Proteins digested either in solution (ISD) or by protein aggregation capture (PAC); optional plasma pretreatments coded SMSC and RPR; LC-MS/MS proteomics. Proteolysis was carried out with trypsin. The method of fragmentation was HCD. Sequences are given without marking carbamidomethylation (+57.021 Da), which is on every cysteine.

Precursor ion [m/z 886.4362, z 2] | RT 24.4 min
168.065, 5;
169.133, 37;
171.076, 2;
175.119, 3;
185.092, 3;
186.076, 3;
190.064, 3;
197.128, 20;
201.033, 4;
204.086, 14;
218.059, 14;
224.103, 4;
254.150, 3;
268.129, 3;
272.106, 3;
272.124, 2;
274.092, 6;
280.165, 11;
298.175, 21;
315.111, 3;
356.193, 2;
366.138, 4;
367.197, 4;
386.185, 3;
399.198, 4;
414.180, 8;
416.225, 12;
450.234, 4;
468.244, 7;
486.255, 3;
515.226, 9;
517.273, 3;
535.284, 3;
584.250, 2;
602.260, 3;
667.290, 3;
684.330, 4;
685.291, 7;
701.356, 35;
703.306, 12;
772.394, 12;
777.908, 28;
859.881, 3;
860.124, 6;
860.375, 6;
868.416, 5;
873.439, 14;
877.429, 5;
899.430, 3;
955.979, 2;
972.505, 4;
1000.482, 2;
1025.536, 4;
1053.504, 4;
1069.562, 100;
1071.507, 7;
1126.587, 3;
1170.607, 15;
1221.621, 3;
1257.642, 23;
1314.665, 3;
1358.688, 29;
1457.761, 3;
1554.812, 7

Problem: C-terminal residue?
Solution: Arginine (R).

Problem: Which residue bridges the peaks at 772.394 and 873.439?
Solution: The residue mass of threonine (T) is 101.048, which matches the gap of 101.045.

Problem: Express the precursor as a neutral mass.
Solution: (m/z − 1.00728) × 2 = 1770.858 Da.

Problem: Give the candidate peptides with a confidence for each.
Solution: GCPVTSTPVTAPSTPSGR (0.99)

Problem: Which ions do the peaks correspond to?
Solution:
ion	m/z
internal-PV-CO	169.133
y1	175.119
internal-PS	185.092
a2	190.064
internal-PV	197.128
b2	218.059
internal-PVT-H2O	280.165
internal-PVT	298.175
b3	315.111
a4	386.185
y4-NH3	399.198
b4	414.180
y4	416.225
internal-PVTST	486.255
b5	515.226
y5	517.273
y11²⁺	535.284
b6-H2O	584.250
b6	602.260
y7-NH3	684.330
b7-H2O	685.291
y7	701.356
b7	703.306
y8	772.394
y16²⁺	777.908
y9	873.439
parent-H2O²⁺	877.429
b9	899.430
y10	972.505
b10	1000.482
b11-H2O	1053.504
y11	1069.562
b11	1071.507
y12	1170.607
y13	1257.642
y14	1358.688
y15	1457.761
y16	1554.812

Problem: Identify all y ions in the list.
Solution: y1, y4, y5, y7, y8, y9, y10, y11, y12, y13, y14, y15 and y16.

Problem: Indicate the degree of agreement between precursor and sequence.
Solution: The calculated m/z comes out at 886.4358, for an error of +0.5 ppm.